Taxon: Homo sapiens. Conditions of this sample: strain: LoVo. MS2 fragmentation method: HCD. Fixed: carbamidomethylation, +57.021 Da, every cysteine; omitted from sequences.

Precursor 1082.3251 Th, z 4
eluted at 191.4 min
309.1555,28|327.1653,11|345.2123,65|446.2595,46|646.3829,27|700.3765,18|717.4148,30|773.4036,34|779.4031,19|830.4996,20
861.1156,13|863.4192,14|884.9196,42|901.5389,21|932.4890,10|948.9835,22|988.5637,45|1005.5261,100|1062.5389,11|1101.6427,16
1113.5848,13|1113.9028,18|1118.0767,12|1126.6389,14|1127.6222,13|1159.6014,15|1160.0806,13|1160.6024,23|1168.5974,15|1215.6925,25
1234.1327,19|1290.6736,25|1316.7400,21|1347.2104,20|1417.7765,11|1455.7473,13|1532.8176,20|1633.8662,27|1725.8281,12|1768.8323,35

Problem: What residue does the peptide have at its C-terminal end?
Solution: K = lysine.

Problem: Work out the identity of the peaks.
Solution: 345.2123 [y(3)], 446.2595 [y(4)], 646.3829 [y(6)], 717.4148 [y(7)], 830.4996 [y(8)], 901.5389 [y(9)], 988.5637 [y(10)], 1101.6427 [y(11)], 1215.6925 [y(12)], 1316.7400 [y(13)], 1417.7765 [y(14)], 1532.8176 [y(15)], 1633.8662 [y(16)], 700.3765 [b(6)], 948.9835 [b(17)^2], 1005.5261 [b(18)^2], 1118.0767 [b(20)^2], 1168.5974 [b(21)^2], 779.4031 [b(21)^3], 1234.1327 [b(22)^2], 1290.6736 [b(23)^2], 1347.2104 [b(24)^2], 1113.5848 [b(30)^3], 1159.6014 [b(21)-H2O^2], 1160.0806 [b(21)-NH3^2], 309.1555 [internal PQT-H2O], 327.1653 [internal PQT]

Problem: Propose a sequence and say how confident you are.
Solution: ALYSHKPEVAQYTHTGLLPQTMLITDTTNLSALASLTPTK 99%

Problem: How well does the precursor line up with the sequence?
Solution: The deviation from the calculated m/z of 1082.3227 is +2.2 ppm.